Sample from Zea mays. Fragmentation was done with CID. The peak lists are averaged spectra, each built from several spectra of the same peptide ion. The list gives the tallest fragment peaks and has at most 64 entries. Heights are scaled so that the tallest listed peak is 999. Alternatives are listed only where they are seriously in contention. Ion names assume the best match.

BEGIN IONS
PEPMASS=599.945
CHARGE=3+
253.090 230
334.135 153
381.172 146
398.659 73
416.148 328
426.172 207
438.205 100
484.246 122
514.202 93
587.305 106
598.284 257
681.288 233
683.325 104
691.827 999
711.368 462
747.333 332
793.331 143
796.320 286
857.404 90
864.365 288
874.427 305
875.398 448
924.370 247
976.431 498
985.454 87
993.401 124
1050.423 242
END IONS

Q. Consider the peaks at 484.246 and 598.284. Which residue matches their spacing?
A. A residue mass of 114.043, that of asparagine (N), matches the observed gap of 114.038.

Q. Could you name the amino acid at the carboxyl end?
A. Lysine, symbol K.

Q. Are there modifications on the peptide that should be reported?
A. No, there is none to report.

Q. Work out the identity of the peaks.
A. y4 (484.25), y5 (598.28), y6 (711.37), y7 (874.43), y12++ (691.83), b2 (253.09), b3 (416.15), b6 (681.29), b7 (796.32), b7++ (398.66), b8 (924.37), y7-NH3 (857.40), y8-NH3 (985.45), PPAD internal (381.17)

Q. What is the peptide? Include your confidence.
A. DHYPPADQYLNHAEK, 99%

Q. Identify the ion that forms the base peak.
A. The peak at m/z 691.827 is assigned to y12++, which represents the last 12 residues (PPADQYLNHAEK), charge 2+.